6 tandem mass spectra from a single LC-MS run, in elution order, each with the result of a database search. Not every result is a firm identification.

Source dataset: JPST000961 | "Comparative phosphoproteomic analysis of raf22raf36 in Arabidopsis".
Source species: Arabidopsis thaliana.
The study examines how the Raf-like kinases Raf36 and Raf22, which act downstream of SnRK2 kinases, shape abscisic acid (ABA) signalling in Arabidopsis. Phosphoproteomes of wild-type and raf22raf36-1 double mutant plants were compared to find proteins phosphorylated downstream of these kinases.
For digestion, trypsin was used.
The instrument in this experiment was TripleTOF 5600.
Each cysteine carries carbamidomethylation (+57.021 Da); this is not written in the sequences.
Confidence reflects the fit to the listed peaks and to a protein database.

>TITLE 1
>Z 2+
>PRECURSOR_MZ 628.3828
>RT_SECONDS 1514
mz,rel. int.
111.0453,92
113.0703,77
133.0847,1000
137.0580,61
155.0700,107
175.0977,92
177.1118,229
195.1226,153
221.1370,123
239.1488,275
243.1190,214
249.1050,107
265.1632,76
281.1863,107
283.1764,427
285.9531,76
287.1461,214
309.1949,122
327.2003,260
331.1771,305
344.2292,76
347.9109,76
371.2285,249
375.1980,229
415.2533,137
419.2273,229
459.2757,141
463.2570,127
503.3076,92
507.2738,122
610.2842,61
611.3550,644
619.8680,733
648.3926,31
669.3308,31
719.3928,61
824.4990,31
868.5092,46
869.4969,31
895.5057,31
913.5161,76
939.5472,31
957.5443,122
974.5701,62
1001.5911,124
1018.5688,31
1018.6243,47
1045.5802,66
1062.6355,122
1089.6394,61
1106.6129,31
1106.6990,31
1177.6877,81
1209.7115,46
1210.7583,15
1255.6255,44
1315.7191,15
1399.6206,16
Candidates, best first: none found

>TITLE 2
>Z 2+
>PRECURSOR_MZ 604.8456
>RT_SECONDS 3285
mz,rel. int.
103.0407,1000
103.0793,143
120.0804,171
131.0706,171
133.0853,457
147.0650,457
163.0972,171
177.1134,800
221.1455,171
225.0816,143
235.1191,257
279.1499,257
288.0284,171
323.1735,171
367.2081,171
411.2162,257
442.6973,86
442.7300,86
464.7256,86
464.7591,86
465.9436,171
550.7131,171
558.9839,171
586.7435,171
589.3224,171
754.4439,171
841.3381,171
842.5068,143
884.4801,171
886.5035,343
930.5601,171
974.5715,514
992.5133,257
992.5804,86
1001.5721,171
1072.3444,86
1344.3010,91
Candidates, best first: not identified

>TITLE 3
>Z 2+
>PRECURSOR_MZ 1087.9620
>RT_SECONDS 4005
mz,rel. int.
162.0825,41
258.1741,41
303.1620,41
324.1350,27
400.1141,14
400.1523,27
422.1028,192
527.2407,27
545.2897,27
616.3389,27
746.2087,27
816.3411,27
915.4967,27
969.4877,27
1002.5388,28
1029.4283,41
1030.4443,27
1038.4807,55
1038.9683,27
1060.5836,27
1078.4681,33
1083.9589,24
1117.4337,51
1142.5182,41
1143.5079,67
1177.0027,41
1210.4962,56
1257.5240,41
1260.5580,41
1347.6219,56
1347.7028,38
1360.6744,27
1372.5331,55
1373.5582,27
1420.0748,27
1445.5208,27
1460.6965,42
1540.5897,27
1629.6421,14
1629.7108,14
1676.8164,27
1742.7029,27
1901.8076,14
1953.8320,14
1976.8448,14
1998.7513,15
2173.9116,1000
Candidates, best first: not identified

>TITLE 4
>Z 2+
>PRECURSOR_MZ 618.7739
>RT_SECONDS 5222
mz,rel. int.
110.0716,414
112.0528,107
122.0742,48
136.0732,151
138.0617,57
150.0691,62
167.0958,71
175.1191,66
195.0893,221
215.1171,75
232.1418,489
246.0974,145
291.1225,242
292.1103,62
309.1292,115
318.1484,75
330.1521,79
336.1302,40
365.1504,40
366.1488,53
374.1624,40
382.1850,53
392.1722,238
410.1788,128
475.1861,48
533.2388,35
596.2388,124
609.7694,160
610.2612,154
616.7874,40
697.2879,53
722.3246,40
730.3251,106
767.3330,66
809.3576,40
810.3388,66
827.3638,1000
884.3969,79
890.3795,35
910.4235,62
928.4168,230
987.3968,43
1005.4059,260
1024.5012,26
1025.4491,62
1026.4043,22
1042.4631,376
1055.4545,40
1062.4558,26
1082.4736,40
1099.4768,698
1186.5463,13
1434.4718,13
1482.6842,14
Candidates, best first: unassigned

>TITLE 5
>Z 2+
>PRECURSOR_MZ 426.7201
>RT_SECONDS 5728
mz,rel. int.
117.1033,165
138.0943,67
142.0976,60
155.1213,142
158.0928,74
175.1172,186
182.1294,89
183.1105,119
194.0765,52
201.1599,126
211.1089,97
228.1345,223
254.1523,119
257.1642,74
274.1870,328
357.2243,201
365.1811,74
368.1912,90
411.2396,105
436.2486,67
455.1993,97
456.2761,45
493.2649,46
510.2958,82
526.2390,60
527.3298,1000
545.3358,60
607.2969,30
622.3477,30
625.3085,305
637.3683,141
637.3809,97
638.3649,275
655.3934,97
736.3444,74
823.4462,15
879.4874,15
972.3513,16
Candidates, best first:
* VQVAT[+79.9663]VR: 0.98
Molecular formula: C33H62N11O13P
Bond coverage: 5 of 6
Order not shown by the fragments: V1-Q2
Ion assignments: 158.09 [y1-NH3], 175.12 [y1], 211.11 [b2-NH3], 228.13 [b2], 257.16 [y2-NH3], 274.19 [y2], 357.22 [y3-H3PO4], 455.20 [y3], 526.24 [y4], 527.33 [y5-H3PO4], 607.30 [y5-H2O], 625.31 [y5], 655.39 [y6-H3PO4], 736.34 [y6-NH3]

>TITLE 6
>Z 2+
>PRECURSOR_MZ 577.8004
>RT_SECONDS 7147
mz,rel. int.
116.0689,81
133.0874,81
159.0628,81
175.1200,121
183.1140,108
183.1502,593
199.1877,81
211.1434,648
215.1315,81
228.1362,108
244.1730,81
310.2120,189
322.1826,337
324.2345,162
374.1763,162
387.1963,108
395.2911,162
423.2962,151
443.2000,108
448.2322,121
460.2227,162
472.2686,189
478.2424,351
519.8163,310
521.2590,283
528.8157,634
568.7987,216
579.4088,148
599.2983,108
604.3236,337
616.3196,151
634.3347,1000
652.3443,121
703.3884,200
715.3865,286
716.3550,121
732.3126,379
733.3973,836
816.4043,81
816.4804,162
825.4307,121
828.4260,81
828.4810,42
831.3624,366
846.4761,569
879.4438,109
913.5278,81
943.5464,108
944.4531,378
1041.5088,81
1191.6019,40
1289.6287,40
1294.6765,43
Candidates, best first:
* LPLVGVSS[+79.9663]FR: 0.60
* LPLVGVS[+79.9663]SFR: 0.35
The peaks do not settle the modification site.
Ion assignments (best match): 175.12 [y1], 183.15 [a2], 211.14 [b2], 310.21 [int. PLV], 322.18 [y2], 324.23 [b3], 423.30 [b4], 472.27 [y9-H3PO4^2], 478.24 [y4-H3PO4], 521.26 [y9^2], 528.82 [precursor-H3PO4^2], 568.80 [precursor-H2O^2], 634.33 [y6-H3PO4], 732.31 [y6], 733.40 [y7-H3PO4], 831.36 [y7], 846.48 [y8-H3PO4], 943.55 [y9-H3PO4], 944.45 [y8], 1041.51 [y9]